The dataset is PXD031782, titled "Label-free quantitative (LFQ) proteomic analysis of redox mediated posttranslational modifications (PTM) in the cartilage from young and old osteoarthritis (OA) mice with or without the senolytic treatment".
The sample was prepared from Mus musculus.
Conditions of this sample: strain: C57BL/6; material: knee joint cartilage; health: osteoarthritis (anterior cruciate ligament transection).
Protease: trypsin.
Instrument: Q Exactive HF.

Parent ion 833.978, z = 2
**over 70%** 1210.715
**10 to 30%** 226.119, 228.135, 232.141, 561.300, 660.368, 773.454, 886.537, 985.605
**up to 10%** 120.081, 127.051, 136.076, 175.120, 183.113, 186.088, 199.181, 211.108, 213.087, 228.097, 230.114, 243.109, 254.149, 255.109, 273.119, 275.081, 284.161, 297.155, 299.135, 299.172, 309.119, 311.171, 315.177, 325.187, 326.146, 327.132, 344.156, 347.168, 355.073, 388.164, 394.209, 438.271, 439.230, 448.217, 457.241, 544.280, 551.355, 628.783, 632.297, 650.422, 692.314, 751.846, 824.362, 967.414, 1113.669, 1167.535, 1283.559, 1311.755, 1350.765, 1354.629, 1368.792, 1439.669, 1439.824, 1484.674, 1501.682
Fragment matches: 175.120 = y1; 232.141 = y2; 347.168 = y3; 448.217 = y4; 561.300 = y5; 660.368 = y6; 773.454 = y7; 886.537 = y8; 985.605 = y9; 1113.669 = y10; 1210.715 = y11; 1311.755 = y12; 1368.792 = y13; 1439.824 = y14; 228.135 = b2; 299.172 = b3; 457.241 = b5; 1350.765 = y13-H2O; 211.108 = b2-NH3; 439.230 = b5-H2O; 186.088 = int NA; 226.119 = int PQ; 230.114 = int AGT; 243.109 = int NAG; 325.187 = int PQV; 344.156 = int NAGT; 438.271 = int PQVL; 551.355 = int PQVLL; 650.422 = int PQVLLV
Candidates, best first:
1. INAGTPQVLLVLTDGR | 99%
Chemical formula: C73H127N21O23
Monoisotopic mass: 1665.9414 Da
Explained intensity: 76%
Bond coverage: 14 of 15
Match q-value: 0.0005
From protein: Collagen alpha-6(VI) chain (Col6a6, Q8C6K9)
Protein positions: 1097-1112
Residues whose order the peaks leave open: I1-N2